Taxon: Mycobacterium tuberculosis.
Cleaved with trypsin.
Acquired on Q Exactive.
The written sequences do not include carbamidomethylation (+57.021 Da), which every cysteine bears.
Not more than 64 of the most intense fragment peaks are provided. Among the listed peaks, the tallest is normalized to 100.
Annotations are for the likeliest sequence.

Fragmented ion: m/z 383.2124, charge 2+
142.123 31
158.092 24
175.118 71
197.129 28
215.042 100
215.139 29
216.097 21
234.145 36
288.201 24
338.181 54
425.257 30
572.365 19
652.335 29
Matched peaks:
197.13	b2-H2O
215.14	b2
234.15	y2
652.34	y6
Proposed sequence: ITMSVSK
Estimated probability: 0.95
Modified residues: none; Monoisotopic mass: 764.4102 Da; Error: +0.0 ppm; Explained intensity: 25%; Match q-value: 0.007; Protein match: MCE family protein 4D (mce4D, O53541); Species: Mycobacterium tuberculosis